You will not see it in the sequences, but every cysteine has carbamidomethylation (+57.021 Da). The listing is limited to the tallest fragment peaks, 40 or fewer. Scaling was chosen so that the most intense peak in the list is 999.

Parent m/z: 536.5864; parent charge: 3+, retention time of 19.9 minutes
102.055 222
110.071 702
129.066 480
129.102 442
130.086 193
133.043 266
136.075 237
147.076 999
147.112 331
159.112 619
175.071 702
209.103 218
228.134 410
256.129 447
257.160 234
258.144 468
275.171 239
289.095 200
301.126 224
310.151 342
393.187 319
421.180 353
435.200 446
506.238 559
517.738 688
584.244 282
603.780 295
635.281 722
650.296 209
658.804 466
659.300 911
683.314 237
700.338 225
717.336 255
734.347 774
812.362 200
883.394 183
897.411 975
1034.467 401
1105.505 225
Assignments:
mz,ion
147.112,y1+ +K
275.171,y2+ +Q
435.200,y3+ +C
506.238,y4+ +A
635.281,y5+ +E
734.347,y6+ +V
897.411,y7+ +Y
1034.467,y8+ +H
517.738,y8++
1105.505,y9+ +A
603.780,y10++ +T
717.336,y12++ +VQ
175.071,b2+ +SS
129.102,y1-H2O+
130.086,y1-NH3+
257.160,y2-H2O+
258.144,y2-NH3+
658.804,y11-H2O++
659.300,y11-NH3++
256.129,b3-H2O+
147.076,a2+
209.103,internal-AH
228.134,internal-VQ
289.095,internal-CQ
301.126,internal-HY
310.151,internal-TAH
102.055,immonium E
110.071,immonium H
133.043,immonium C(cam)
136.075,immonium Y
Proposed peptides:
  SSVQTAHYVEACQK [confident]
PTMs: only the fixed ones; Precursor mass error: -2.2 ppm; Intensity explained: 81%; Backbone bonds with an ion: 11 of 13; Residues the ladder does not order: V3-Q4

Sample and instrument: How were the ions fragmented? By HCD. These are synthetic peptides, not a digest.